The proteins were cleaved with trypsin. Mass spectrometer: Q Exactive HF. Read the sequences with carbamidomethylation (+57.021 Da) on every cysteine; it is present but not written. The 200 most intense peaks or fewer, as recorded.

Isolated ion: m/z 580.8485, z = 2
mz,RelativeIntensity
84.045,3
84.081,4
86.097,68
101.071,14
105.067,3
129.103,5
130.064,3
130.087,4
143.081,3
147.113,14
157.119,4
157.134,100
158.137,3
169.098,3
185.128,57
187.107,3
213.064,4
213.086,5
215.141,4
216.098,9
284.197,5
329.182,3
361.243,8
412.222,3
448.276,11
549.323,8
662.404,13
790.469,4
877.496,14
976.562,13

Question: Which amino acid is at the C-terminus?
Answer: K = lysine.

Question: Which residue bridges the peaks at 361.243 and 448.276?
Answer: Here the gap is 87.033, a match for serine (S) with its residue mass of 87.032.

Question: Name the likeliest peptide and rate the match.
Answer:
1. AIVSQLTSTLK	confident

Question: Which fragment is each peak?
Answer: 84.045 = immonium Q-NH3; 84.081 = immonium K-NH3; 86.097 = immonium L/I; 101.071 = immonium Q; 129.103 = y1-H2O; 130.087 = y1-NH3; 147.113 = y1; 157.134 = a2; 158.137 = a2 isotope; 169.098 = VS-H2O internal; 185.128 = b2; 187.107 = VS internal; 215.141 = LT internal; 216.098 = SQ internal; 284.197 = b3; 329.182 = SQL internal; 361.243 = y3; 448.276 = y4; 549.323 = y5; 662.404 = y6; 790.469 = y7; 877.496 = y8; 976.562 = y9